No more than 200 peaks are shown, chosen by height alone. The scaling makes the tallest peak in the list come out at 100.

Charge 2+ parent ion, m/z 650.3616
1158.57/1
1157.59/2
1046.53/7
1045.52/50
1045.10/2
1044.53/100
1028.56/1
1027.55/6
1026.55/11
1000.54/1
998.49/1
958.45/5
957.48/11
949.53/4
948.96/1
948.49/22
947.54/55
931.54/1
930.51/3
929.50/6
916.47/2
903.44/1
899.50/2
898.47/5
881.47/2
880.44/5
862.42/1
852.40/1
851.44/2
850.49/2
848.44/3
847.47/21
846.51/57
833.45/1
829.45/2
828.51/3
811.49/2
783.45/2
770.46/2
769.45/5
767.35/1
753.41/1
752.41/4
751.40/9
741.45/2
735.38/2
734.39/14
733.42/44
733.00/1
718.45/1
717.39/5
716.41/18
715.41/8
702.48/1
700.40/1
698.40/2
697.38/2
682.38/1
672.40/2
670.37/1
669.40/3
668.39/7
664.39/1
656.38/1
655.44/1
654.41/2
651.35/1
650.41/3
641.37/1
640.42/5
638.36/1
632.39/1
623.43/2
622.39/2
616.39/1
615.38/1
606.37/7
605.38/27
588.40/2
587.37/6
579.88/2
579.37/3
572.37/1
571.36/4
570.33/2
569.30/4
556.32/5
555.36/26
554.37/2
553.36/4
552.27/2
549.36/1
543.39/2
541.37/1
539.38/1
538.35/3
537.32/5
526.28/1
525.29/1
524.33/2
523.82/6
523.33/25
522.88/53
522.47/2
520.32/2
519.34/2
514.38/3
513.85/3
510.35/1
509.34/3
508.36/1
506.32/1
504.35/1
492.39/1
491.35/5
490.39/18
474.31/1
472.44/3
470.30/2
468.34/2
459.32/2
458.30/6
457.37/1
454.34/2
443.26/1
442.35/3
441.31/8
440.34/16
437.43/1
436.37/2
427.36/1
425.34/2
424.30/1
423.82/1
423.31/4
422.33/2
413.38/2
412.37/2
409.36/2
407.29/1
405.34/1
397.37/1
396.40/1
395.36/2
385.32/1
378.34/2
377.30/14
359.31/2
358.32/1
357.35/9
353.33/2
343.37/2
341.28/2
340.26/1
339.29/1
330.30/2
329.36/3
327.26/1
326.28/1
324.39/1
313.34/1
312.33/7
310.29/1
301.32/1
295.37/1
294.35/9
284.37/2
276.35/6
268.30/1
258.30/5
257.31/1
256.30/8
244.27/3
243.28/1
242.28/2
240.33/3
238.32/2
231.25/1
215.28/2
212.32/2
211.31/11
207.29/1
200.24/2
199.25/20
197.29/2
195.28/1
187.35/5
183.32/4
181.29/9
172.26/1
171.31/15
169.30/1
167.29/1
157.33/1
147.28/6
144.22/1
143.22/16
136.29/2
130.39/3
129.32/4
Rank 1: AALPTIQDLTEK [99%]
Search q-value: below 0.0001; Protein match: Phosphoglycerate kinase (pgk, Q10Z46)
Assignments: y9 at 1044.53; y7 at 846.51; y8 at 947.54; y9^2 at 522.88; y6 at 733.42; y5 at 605.38; y8 iso1 at 948.49; y7 iso1 at 847.47; y6-NH3 at 716.41; y4 at 490.39; b2 at 143.22; y6 iso1 at 734.39; y3 at 377.30; y9-H2O at 1026.55; y6-H2O at 715.41; b3 at 256.30; y5 iso1 at 606.37; y8-H2O at 929.50; y2 at 276.35; y1 at 147.28; y5-H2O at 587.37; y4 iso1 at 491.35; y6-NH3 iso1 at 717.39; y7-H2O at 828.51; y3 iso1 at 378.34; b5-H2O at 436.37; y5-H2O iso1 at 588.40; y7-H2O iso1 at 829.45

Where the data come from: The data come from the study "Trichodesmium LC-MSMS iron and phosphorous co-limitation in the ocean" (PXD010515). Organism of origin: Trichodesmium erythraeum IMS101. Digestion: trypsin. The measurements were made on Orbitrap Fusion. Fragments were measured at unit resolution, so match them within 0.5 m/z.